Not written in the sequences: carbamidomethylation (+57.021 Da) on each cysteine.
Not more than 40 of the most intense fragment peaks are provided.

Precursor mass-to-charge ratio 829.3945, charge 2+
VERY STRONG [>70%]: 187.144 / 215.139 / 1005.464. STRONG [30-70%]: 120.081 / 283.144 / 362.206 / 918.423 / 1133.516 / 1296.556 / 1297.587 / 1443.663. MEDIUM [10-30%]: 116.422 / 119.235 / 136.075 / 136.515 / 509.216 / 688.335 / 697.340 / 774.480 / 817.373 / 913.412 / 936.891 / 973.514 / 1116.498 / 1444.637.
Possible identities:
1) TIFYQSTENGS[+27.9949]INR: 80%
Marked peaks:
mz,ion
120.08,immonium F
136.08,immonium Y
187.14,a2
215.14,b2
362.21,b3
688.34,y6
817.37,y7
918.42,y8
1005.46,y9
1116.50,y10-NH3
1133.52,y10
1443.66,y12

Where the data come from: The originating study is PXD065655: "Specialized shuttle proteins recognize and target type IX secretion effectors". Material from Flavobacterium johnsoniae was analysed. Sample conditions: strain: CJ1827 (streptomycin-resistant derivative of ATCC 17061); material: cell lysate; medium: Casitone Yeast Extract (CYE); extract: anti-GFP co-immunoprecipitation after DSSO cross-linking. Digestion was done with trypsin. For these measurements the instrument was Q Exactive Plus. These are deconvoluted peaks, so an ion of higher charge, the precursor included, can appear at its 1+ m/z.